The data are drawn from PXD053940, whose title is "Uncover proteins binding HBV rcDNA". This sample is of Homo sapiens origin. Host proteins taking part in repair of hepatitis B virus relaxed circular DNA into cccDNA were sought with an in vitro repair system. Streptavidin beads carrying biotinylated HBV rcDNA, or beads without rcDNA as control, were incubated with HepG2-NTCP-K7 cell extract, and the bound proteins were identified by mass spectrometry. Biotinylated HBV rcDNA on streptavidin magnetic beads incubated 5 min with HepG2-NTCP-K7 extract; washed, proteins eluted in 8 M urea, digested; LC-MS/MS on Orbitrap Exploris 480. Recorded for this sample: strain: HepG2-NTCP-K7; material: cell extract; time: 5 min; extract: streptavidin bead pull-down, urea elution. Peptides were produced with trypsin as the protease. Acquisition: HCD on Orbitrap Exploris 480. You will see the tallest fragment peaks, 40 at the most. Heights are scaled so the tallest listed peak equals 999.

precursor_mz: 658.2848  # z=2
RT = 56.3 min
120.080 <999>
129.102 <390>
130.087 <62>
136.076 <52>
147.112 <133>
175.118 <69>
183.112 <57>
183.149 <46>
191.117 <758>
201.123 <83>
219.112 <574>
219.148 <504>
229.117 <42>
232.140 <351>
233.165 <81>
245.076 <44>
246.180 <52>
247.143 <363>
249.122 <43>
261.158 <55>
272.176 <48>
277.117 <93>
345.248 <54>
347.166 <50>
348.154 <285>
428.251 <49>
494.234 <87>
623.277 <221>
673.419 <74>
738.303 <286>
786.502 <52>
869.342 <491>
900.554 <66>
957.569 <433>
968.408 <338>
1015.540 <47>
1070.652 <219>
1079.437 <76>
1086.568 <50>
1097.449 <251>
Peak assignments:
| m/z | ion |
|---|---|
| 175.12 | y1 +R |
| 232.14 | y2 +G |
| 347.17 | y3 +D |
| 494.23 | y4 +F |
| 623.28 | y5 +E |
| 738.30 | y6 +D |
| 869.34 | y7 +M |
| 968.41 | y8 +V |
| 1097.45 | y9 +E |
| 219.11 | b2 +AF |
| 348.15 | b3 +E |
| 1079.44 | y9-H2O |
| 191.12 | a2 |
| 201.12 | internal EV-CO |
| 229.12 | internal EV |
| 245.08 | internal DE |
| 249.12 | internal FE-CO |
| 277.12 | internal FE |
| 120.08 | imm. F |
Sequences that fit:
1. AFEVMDEFDGR (confidence 99%)
Bonds covered: 9 of 10; Order not fixed by the main ion series: A1-F2
Likely interfering peptide: VFIGNLNTLVVK/2 at m/z 658.90, with y1 147.11, y2 246.18, b2 247.14, y3 345.25, y6 673.42, y7 786.50, y8 900.55, y9 957.57, y10 1070.65